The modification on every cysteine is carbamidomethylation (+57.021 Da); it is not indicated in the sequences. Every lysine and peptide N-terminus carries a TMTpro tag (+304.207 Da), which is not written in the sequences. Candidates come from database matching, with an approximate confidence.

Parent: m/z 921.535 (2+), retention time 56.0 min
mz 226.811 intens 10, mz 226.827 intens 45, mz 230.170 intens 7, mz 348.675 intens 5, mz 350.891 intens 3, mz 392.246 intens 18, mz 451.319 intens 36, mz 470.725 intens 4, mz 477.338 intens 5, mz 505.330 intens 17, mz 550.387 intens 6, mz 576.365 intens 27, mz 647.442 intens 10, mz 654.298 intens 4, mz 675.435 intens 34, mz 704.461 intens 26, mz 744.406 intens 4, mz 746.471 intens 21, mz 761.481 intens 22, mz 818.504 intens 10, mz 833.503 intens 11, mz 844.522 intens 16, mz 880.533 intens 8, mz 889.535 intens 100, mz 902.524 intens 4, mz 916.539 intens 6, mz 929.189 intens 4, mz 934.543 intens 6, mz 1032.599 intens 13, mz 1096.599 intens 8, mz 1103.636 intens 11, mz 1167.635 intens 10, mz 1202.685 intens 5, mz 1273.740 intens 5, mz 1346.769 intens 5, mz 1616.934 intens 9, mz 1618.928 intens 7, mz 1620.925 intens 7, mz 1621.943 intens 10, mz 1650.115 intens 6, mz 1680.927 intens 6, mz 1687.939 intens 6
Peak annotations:
- 889.535: p-CH4SO++
- 451.319: y1
- 675.435: b4
- 576.365: b3
- 704.461: y4
- 761.481: y5
- 746.471: b5
- 392.246: b1
- 505.330: b2
- 844.522: y6-CH4SO
- 1032.599: y8-CH4SO
- 1103.636: y9-CH4SO
- 833.503: b6
- 1167.635: y9
- 647.442: a4
- 1096.599: y8
- 550.387: y2
- 916.539: b7-H2O
- 934.543: b7
- 477.338: a2
- 1273.740: y11-CH4SO
Best match: SIAVASTM[Oxidation]GPGVK (99%)
Chemical formula: C68[13C]14H142N16[15N]4O24S | Calculated monoisotopic mass: 1841.0578 Da | Bond coverage: 11 of 12 | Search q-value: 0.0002 | Organism: Bdellovibrio bacteriovorus | Observed mass: 1841.055 Da | Order not fixed by the main ion series: P10-G11

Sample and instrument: Sample organism: Bdellovibrio bacteriovorus HD100. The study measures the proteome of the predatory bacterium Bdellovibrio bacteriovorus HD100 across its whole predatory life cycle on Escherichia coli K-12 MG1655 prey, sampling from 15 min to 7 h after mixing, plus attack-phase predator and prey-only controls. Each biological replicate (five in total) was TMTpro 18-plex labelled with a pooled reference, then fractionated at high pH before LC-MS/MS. Sample conditions: strain: HD100 and K-12 MG1655; material: cell pellet; genotype: wild type; medium: Ca/HEPES buffer. Digestion protease: trypsin. Measured on Orbitrap Fusion Lumos.